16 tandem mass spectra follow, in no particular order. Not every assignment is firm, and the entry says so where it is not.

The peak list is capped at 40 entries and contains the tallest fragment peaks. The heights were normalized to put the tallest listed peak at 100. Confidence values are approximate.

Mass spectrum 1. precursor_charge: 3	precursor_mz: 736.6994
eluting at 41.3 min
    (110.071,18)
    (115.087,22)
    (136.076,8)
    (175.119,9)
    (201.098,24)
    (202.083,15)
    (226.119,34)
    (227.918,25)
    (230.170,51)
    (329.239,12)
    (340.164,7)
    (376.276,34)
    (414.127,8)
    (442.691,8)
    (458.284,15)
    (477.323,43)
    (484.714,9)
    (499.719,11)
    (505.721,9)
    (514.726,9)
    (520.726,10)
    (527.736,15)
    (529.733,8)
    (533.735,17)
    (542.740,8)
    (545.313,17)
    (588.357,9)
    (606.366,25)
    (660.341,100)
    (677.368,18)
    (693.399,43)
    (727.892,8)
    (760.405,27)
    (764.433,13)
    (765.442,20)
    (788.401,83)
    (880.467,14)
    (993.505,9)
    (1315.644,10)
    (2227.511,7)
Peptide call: (+229.16)-VESDQPQNSNDASETK(+229.16) selected as M+1, 99%
Ions assigned: 376.276 y1 +K(+229.16), 477.323 y2 +T, 606.366 y3 +E, 693.399 y4 +S, 764.433 y5 +A, 993.505 y7 +ND, 329.239 b1 +(+229.16)-V, 458.284 b2 +E, 545.313 b3 +S, 660.341 b4 +D, 788.401 b5 +Q, 588.357 y3-H2O, 760.405 a5, 202.083 int(NS), 226.119 int(QP), 340.164 int(PQN), 230.170 cleaved tag, 765.442 y5 13C

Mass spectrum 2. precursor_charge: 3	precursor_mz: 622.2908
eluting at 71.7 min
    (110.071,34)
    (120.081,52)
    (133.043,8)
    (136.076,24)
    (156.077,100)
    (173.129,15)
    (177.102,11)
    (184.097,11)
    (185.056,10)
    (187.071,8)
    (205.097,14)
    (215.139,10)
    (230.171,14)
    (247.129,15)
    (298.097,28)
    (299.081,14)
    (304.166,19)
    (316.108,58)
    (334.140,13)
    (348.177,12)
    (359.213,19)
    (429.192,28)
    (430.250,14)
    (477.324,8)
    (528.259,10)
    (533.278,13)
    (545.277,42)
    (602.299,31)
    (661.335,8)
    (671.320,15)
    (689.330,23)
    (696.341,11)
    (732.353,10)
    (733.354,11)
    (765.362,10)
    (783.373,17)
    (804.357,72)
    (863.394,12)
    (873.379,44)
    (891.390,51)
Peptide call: (+229.16)-EADGSDSLEGFVLC(+57.02)H, 99%
Ions assigned: 156.077 y1 +H, 316.108 y2 +C(+57.02), 429.192 y3 +L, 528.259 y4 +V, 732.353 y6 +GF, 359.213 b1 +(+229.16)-E, 430.250 b2 +A, 545.277 b3 +D, 602.299 b4 +G, 689.330 b5 +S, 804.357 b6 +D, 891.390 b7 +S, 298.097 y2-H2O, 671.320 b5-H2O, 873.379 b7-H2O, 661.335 a5, 863.394 a7, 177.102 int(GF-CO), 187.071 int(AD), 205.097 int(GF), 304.166 int(GFV), 334.140 int(EGF), 110.071 immonium H, 120.081 immonium F, 133.043 immonium C(cam), 230.171 cleaved tag

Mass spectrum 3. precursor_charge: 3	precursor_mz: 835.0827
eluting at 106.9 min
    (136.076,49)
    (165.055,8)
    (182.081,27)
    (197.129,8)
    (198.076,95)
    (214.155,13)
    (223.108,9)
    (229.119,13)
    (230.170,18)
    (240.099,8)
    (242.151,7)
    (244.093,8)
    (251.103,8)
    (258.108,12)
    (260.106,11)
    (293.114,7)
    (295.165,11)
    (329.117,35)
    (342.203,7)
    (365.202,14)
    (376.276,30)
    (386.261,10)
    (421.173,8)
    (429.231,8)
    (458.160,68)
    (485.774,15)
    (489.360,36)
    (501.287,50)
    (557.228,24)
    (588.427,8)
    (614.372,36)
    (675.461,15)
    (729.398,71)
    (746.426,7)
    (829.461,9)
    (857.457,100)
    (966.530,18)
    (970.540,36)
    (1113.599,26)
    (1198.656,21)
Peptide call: (+229.16)-GVDLDQLLDMSYEQLMQLY, 99%
Ions assigned: 182.081 y1 +Y, 295.165 y2 +L, 386.261 b2 +(+229.16)-GV, 501.287 b3 +D, 614.372 b4 +L, 729.398 b5 +D, 857.457 b6 +Q, 970.540 b7 +L, 1198.656 b9 +LD, 829.461 a6, 214.155 int(QL-CO), 223.108 int(SY-CO), 229.119 int(DL), 240.099 int(EQ-H2O), 242.151 int(QL), 244.093 int(DQ), 251.103 int(SY), 258.108 int(EQ), 260.106 int(MQ), 293.114 int(YE), 342.203 int(LLD), 421.173 int(YEQ), 136.076 immonium Y, 230.170 cleaved tag

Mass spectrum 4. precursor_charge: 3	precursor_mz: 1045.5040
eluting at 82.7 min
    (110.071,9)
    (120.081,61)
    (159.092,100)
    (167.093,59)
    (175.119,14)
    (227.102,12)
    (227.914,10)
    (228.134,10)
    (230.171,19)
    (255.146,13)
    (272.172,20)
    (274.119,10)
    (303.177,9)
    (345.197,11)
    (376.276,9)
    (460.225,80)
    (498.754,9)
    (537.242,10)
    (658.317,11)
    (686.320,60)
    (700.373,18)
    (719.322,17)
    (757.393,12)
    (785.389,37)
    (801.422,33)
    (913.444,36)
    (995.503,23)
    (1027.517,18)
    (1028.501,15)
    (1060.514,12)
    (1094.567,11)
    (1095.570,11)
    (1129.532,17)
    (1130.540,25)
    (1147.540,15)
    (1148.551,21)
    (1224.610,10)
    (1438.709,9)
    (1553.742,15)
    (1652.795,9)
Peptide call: (+229.16)-MENDPQEAESEMALDAEFLDVYK(+229.16) selected as M+2, 60%; else (+229.16)-SK(+229.16)GDC(+57.02)QTLSEGSPGSSQSGSRHSSPR, 15%
Different peptides fit this precursor.
Ions assigned for the first candidate: 376.276 y1 +K(+229.16), 719.322 b4, 120.081 immonium F, 230.171 cleaved tag

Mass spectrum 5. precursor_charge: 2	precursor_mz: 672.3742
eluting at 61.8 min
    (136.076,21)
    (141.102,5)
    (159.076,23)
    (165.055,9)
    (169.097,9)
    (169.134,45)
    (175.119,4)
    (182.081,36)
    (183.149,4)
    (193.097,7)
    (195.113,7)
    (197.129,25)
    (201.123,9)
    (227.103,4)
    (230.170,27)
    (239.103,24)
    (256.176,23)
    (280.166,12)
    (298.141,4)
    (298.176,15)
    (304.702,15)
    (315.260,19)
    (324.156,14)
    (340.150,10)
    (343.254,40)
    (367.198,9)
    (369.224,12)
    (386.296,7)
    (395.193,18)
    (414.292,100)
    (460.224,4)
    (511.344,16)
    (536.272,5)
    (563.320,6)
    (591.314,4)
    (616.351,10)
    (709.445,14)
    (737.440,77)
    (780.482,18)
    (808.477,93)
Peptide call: (+229.16)-IAPPEAPVTGY, 99%
Ions assigned: 182.081 y1 +Y, 239.103 y2 +G, 340.150 y3 +T, 536.272 y5 +PV, 343.254 b1 +(+229.16)-I, 414.292 b2 +A, 511.344 b3 +P, 737.440 b5 +PE, 808.477 b6 +A, 315.260 a1, 386.296 a2, 709.445 a5, 780.482 a6, 141.102 int(AP-CO), 159.076 int(TG), 169.097 int(AP), 169.134 int(PV-CO), 195.113 int(PP), 197.129 int(PV), 201.123 int(VT), 227.103 int(PE), 280.166 int(PVT-H2O), 298.141 int(PEA), 298.176 int(PVT), 324.156 int(PPE), 395.193 int(APPE), 591.314 int(PPEAPV), 136.076 immonium Y, 230.170 cleaved tag

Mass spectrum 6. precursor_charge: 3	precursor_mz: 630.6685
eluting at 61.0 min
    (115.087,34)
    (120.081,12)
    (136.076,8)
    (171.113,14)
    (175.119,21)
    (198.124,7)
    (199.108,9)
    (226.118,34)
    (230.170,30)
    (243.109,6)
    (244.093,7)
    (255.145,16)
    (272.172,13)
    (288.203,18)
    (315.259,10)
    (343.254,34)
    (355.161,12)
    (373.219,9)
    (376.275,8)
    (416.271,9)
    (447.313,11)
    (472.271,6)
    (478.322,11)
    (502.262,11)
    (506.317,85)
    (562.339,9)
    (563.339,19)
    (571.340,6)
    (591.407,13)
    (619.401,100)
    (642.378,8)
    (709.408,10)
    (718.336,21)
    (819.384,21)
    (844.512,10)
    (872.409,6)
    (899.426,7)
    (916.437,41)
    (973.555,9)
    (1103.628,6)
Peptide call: (+229.16)-LYLPQEPTSEETPR selected as M+1, 99%
Ions assigned: 175.119 y1 +R, 272.172 y2 +P, 373.219 y3 +T, 502.262 y4 +E, 718.336 y6 +SE, 819.384 y7 +T, 916.437 y8 +P, 343.254 b1 +(+229.16)-L, 506.317 b2 +Y, 619.401 b3 +L, 844.512 b5 +PQ, 973.555 b6 +E, 255.145 y2-NH3, 315.259 a1, 478.322 a2, 591.407 a3, 171.113 int(PT-CO), 198.124 int(PQ-CO), 199.108 int(PT), 226.118 int(PQ), 355.161 int(PQE), 136.076 immonium Y, 230.170 cleaved tag

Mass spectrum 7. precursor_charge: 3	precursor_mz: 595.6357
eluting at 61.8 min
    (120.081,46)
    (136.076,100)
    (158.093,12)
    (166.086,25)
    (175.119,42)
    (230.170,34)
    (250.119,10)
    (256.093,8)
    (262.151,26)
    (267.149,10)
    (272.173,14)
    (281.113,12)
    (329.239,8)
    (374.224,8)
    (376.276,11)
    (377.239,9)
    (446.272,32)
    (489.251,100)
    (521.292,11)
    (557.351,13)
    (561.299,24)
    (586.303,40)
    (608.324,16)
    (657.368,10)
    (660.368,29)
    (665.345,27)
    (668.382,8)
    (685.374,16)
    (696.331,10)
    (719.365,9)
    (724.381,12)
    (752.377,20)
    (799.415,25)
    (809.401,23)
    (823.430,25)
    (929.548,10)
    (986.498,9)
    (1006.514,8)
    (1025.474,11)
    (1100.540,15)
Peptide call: (+229.16)-SGDPVNYYVDTAVR, 90%
Ions assigned: 175.119 y1 +R, 446.272 y4 +TAV, 561.299 y5 +D, 660.368 y6 +V, 823.430 y7 +Y, 986.498 y8 +Y, 1100.540 y9 +N, 374.224 b2 +(+229.16)-SG, 489.251 b3 +D, 586.303 b4 +P, 685.374 b5 +V, 799.415 b6 +N, 158.093 y1-NH3, 136.076 immonium Y, 230.170 cleaved tag

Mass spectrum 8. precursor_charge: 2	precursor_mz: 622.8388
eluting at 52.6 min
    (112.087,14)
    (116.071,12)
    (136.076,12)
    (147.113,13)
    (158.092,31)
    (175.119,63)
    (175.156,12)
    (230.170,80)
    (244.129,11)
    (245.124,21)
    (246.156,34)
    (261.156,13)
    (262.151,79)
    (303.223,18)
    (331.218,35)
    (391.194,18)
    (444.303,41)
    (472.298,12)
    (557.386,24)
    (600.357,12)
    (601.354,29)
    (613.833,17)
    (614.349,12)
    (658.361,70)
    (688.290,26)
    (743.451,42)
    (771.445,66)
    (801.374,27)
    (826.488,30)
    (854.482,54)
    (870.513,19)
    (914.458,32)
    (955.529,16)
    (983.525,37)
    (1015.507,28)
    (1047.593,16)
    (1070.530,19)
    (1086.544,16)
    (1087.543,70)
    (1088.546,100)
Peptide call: (+229.16)-TLLEGE(-18.01)ESR, 75%; else (+229.16)-TLLE(-18.01)GEESR, 15%
The peaks do not settle the modification site.
Ions assigned for the first candidate: 175.119 y1 +R, 262.151 y2 +S, 391.194 y3 +E, 688.290 y6 +EGE(-18.01), 801.374 y7 +L, 914.458 y8 +L, 331.218 b1 +(+229.16)-T, 444.303 b2 +L, 557.386 b3 +L, 743.451 b5 +EG, 854.482 b6 +E(-18.01), 983.525 b7 +E, 158.092 y1-NH3, 245.124 y2-NH3, 303.223 a1, 826.488 a6, 955.529 a7, 613.833 p-H2O^2+, 112.087 immonium R-NH3, 230.170 cleaved tag

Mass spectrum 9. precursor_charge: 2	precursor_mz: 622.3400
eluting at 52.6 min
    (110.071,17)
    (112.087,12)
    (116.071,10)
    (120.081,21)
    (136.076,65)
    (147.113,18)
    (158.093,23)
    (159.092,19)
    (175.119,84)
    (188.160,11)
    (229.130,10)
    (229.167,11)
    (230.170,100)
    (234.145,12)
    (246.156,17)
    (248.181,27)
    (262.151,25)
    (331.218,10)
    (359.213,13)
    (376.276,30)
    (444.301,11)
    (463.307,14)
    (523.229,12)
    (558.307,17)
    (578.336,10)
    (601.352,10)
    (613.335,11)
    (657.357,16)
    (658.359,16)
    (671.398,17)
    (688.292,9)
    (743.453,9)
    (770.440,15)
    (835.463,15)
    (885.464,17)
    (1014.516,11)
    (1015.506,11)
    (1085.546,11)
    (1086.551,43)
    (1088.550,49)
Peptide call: (+229.16)-EQALYYAR selected as M+1, 99%
Ions assigned: 175.119 y1 +R, 246.156 y2 +A, 359.213 b1 +(+229.16)-E, 558.307 b3 +QA, 671.398 b4 +L, 158.093 y1-NH3, 229.130 y2-NH3, 331.218 a1, 112.087 immonium R-NH3, 136.076 immonium Y, 230.170 cleaved tag

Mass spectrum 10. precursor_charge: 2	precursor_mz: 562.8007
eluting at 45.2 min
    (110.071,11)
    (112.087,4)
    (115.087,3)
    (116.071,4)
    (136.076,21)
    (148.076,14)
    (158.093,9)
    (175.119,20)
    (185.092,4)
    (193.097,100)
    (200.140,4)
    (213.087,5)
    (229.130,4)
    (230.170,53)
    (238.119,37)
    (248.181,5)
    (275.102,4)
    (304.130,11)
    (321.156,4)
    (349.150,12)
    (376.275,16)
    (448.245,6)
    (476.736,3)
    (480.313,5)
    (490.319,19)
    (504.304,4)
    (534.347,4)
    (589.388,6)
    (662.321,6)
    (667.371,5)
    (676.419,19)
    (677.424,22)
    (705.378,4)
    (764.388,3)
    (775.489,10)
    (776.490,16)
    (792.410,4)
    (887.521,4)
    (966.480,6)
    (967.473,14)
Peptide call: (+229.16)-MSISGSSAR, 85%
Ions assigned: 175.119 y1 +R, 764.388 y8, 448.245 b2 +(+229.16)-MS, 705.378 b5 +ISG, 792.410 b6 +S, 158.093 y1-NH3, 229.130 y2-NH3, 112.087 immonium R-NH3, 230.170 cleaved tag

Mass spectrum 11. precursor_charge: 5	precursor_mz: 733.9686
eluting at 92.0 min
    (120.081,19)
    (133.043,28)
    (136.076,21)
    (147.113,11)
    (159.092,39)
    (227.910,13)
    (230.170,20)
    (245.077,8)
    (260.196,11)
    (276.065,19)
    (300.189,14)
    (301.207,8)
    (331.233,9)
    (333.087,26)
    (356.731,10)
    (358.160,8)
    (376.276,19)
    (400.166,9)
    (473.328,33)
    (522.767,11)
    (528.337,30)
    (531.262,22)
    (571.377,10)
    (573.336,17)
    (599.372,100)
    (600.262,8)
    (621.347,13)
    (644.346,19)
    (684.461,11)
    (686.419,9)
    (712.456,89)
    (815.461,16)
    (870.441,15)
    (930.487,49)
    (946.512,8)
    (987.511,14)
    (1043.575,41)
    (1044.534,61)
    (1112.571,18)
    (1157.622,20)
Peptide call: (+229.16)-EGDIPEIEWWDSYIIPNGFDLTEENPK(+229.16) selected as M+1, 90%
Ions assigned: 376.276 y1 +K(+229.16), 473.328 y2 +P, 946.512 y6, 531.262 b3 +(+229.16)-EGD, 644.346 b4 +I, 870.441 b6 +PE, 1112.571 b8 +IE, 120.081 immonium F, 136.076 immonium Y, 159.092 immonium W, 230.170 cleaved tag

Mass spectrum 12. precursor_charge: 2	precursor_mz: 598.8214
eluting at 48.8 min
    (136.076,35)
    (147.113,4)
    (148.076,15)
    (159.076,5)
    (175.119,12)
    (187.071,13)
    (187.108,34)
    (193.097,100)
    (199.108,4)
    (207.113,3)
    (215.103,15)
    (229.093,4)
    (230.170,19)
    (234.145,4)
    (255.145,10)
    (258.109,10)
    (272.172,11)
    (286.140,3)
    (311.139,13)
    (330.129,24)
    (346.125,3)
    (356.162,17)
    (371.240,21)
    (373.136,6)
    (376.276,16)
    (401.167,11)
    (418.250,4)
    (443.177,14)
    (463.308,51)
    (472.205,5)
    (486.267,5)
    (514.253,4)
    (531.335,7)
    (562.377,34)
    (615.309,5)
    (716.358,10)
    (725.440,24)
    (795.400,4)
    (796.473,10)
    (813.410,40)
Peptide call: DVDAAYVSK(+229.16), 99%
Ions assigned: 376.276 y1 +K(+229.16), 463.308 y2 +S, 562.377 y3 +V, 725.440 y4 +Y, 796.473 y5 +A, 215.103 b2 +DV, 330.129 b3 +D, 401.167 b4 +A, 472.205 b5 +A, 187.108 a2, 159.076 int(DA-CO), 187.071 int(DA), 258.109 int(DAA), 286.140 int(VDA), 136.076 immonium Y, 230.170 cleaved tag

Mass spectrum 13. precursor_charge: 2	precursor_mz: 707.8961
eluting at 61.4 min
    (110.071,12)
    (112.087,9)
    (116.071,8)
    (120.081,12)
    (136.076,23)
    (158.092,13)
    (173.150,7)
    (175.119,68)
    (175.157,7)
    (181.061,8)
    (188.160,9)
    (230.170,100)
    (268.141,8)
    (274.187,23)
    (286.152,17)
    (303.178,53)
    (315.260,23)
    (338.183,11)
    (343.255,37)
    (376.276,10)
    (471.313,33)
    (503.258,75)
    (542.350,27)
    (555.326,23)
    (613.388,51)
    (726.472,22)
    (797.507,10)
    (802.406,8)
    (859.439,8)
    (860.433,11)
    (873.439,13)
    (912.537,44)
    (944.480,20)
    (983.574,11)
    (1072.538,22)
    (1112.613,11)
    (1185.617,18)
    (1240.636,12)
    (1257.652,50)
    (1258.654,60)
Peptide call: (+229.16)-LQAAIADAEQR, 99%
Ions assigned: 175.119 y1 +R, 303.178 y2 +Q, 503.258 y4 +AE, 802.406 y7 +IAD, 873.439 y8 +A, 944.480 y9 +A, 1072.538 y10 +Q, 343.255 b1 +(+229.16)-L, 471.313 b2 +Q, 542.350 b3 +A, 613.388 b4 +A, 726.472 b5 +I, 797.507 b6 +A, 912.537 b7 +D, 983.574 b8 +A, 1112.613 b9 +E, 158.092 y1-NH3, 286.152 y2-NH3, 315.260 a1, 112.087 immonium R-NH3, 230.170 cleaved tag

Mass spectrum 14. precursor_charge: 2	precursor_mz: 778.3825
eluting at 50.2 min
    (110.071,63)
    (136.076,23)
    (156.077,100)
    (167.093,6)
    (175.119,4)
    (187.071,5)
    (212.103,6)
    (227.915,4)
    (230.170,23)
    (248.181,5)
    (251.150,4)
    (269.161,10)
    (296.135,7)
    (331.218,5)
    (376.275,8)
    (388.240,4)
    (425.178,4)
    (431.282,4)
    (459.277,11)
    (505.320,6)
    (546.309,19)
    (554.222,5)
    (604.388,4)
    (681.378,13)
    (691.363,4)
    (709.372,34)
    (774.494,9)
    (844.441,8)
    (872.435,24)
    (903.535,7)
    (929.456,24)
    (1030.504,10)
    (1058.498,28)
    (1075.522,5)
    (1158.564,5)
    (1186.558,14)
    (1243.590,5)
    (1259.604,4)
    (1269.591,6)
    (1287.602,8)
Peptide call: (+229.16)-TGASYYGEQTLH, 99%
Ions assigned: 156.077 y1 +H, 269.161 y2 +L, 331.218 b1 +(+229.16)-T, 388.240 b2 +G, 459.277 b3 +A, 546.309 b4 +S, 709.372 b5 +Y, 872.435 b6 +Y, 929.456 b7 +G, 1058.498 b8 +E, 1186.558 b9 +Q, 1287.602 b10 +T, 251.150 y2-H2O, 691.363 b5-H2O, 1269.591 b10-H2O, 431.282 a3, 681.378 a5, 844.441 a6, 1030.504 a8, 1158.564 a9, 1259.604 a10, 187.071 int(GE), 110.071 immonium H, 136.076 immonium Y, 230.170 cleaved tag

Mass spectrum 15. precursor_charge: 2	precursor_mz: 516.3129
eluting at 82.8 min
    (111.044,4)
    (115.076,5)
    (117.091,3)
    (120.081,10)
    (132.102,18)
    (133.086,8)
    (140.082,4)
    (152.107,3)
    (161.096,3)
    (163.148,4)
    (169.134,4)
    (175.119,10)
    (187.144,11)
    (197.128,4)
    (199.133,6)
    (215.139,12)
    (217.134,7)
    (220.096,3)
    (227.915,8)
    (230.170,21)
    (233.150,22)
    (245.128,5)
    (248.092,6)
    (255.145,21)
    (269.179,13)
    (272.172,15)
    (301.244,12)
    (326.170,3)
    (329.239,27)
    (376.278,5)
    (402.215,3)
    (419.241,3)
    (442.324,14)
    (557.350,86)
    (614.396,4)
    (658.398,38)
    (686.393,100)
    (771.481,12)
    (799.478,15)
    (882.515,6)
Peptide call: (+229.16)-VLDELTL, 90%; else (+229.16)-VLDEITL, 5%
Leucine and isoleucine cannot be told apart here.
Ions assigned for the first candidate: 132.102 y1 +L, 233.150 y2 +T, 329.239 b1 +(+229.16)-V, 442.324 b2 +L, 557.350 b3 +D, 686.393 b4 +E, 799.478 b5 +L, 215.139 y2-H2O, 882.515 b6-H2O, 301.244 a1, 658.398 a4, 771.481 a5, 230.170 cleaved tag

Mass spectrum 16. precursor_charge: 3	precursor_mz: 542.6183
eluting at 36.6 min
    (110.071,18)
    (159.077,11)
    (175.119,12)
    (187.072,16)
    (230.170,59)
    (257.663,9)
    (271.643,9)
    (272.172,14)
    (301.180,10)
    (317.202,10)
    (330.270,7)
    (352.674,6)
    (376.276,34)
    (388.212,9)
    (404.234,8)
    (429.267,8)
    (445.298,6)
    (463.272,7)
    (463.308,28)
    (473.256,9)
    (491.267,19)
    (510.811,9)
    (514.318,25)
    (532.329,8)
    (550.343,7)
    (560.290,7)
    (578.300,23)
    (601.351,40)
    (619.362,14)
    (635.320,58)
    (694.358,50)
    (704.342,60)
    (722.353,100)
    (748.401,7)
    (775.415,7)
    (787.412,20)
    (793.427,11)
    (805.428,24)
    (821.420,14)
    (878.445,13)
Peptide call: (+229.16)-SSSSGSVGES(-18.01)SSK(+229.16), 45%; else (+229.16)-SSSSGSVGESS(-18.01)SK(+229.16), 35%; else (+229.16)-SSSSGSVGESSS(-18.01)K(+229.16), 5%
The peaks do not settle the modification site.
Ions assigned for the first candidate: 376.276 y1 +K(+229.16), 463.308 y2 +S, 550.343 y3 +S, 619.362 y4 +S(-18.01), 748.401 y5 +E, 805.428 y6 +G, 317.202 b1 +(+229.16)-S, 404.234 b2 +S, 491.267 b3 +S, 578.300 b4 +S, 635.320 b5 +G, 722.353 b6 +S, 821.420 b7 +V, 878.445 b8 +G, 445.298 y2-H2O, 532.329 y3-H2O, 601.351 y4-H2O, 301.180 y4-H2O^2+, 787.412 y6-H2O, 473.256 b3-H2O, 560.290 b4-H2O, 704.342 b6-H2O, 463.272 a3, 694.358 a6, 793.427 a7, 159.077 int(GE-CO), 187.072 int(GE), 230.170 cleaved tag

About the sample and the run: Sample origin: Homo sapiens. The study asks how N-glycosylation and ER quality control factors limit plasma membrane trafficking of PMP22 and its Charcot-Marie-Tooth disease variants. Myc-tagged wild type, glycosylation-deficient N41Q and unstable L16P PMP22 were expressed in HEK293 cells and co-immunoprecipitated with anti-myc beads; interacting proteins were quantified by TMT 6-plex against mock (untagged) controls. Experimental condition: strain: HEK293; material: cell lysate; treatment: anti-myc co-immunoprecipitation (PMP22 bait); extract: anti-myc immunoprecipitate; method: TMT 6-plex, MudPIT LC-MS/MS. Proteolysis: trypsin. Which fragmentation method? HCD.